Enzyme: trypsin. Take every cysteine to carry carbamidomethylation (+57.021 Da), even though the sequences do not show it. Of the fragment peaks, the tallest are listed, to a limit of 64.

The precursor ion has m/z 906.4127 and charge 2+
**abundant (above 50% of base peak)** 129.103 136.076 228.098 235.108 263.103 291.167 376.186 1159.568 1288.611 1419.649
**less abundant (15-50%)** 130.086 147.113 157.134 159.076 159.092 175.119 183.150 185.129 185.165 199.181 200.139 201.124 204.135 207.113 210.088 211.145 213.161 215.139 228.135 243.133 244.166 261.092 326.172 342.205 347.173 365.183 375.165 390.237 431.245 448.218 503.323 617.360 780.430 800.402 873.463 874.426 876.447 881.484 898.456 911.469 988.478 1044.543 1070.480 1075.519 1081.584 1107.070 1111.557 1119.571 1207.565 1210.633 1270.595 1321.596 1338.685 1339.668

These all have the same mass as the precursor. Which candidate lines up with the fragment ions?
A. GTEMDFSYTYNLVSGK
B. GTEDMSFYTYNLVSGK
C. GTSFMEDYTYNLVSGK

Candidate C: GTSFMEDYTYNLVSGK.

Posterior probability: 99%
Peak labels:
* 129.10 = y1-H2O
* 130.09 = y1-NH3
* 136.08 = imm(Y)
* 147.11 = y1
* 159.08 = b2
* 204.14 = y2
* 228.10 = b3-H2O
* 291.17 = y3
* 375.17 = b4-H2O
* 390.24 = y4
* 503.32 = y5
* 617.36 = y6
* 780.43 = y7
* 881.48 = y8
* 1044.54 = y9
* 1159.57 = y10
* 1270.60 = y11-H2O
* 1288.61 = y11
* 1419.65 = y12